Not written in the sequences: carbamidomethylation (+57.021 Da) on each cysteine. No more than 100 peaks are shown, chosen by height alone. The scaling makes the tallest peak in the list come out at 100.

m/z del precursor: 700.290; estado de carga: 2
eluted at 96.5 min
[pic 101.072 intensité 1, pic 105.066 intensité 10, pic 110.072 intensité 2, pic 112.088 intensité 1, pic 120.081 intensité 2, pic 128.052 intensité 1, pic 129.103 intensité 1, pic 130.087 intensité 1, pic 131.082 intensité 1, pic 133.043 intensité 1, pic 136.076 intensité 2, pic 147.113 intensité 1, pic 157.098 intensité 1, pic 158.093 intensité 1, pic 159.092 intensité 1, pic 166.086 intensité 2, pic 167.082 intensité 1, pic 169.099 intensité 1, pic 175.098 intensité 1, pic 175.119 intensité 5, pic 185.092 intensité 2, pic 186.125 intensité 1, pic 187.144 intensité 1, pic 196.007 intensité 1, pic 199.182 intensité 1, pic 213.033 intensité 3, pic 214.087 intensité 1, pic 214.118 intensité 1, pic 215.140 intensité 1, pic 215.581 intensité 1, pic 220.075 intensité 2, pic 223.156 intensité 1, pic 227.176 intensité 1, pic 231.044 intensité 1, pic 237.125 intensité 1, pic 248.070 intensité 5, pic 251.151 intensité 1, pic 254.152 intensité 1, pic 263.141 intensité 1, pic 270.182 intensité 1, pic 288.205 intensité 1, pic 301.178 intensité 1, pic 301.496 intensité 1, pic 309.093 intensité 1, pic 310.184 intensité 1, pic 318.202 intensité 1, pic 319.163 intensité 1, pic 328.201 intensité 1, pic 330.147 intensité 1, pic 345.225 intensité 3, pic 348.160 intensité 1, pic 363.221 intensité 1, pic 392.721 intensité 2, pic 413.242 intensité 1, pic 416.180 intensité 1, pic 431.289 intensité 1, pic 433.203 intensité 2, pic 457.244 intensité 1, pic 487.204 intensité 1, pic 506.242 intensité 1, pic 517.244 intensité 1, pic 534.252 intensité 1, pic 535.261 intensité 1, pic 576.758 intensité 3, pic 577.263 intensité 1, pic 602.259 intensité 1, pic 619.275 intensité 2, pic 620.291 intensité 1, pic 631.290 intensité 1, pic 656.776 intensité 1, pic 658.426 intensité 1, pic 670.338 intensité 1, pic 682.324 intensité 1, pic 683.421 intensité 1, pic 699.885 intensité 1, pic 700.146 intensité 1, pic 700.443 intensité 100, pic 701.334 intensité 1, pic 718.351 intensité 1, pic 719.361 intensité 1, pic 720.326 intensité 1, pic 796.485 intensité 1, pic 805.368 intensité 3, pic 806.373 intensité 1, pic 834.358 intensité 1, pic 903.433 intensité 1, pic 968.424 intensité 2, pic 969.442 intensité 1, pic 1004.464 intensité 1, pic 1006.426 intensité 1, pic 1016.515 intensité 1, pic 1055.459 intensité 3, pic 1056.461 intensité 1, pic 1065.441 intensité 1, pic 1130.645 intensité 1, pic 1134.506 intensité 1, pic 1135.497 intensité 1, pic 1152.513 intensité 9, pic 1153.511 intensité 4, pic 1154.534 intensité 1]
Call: SCPSYWWNGDK
How sure: 99%
Molecular formula: C63H82N16O19S
Share of listed intensity explained: 25%
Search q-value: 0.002
Neutral mass: 1398.565 Da
Assignments: 129.10 -> y1-H2O | 130.09 -> y1-NH3 | 133.04 -> imm. C(cam) | 136.08 -> imm. Y | 147.11 -> y1 | 157.10 -> int PS-CO | 159.09 -> imm. W | 167.08 -> int PS-H2O | 185.09 -> int PS | 220.08 -> a2 | 248.07 -> b2 | 319.16 -> y3 | 416.18 -> y4-NH3 | 433.20 -> y4 | 576.76 -> y9++ | 577.26 -> y9++ isotope | 602.26 -> y5-NH3 | 619.28 -> y5 | 656.78 -> y10++ | 805.37 -> y6 | 806.37 -> y6 isotope | 834.36 -> int PSYWWN | 968.42 -> y7 | 1055.46 -> y8 | 1056.46 -> y8 isotope | 1134.51 -> y9-H2O | 1135.50 -> y9-NH3 | 1152.51 -> y9 | 1153.51 -> y9 isotope

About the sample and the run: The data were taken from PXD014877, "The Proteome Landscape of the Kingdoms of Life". Conditions of this sample: organism: Gallus gallus; fraction: high-pH fraction 7. Proteolysis: trypsin. Spectra were recorded on Q Exactive using HCD fragmentation.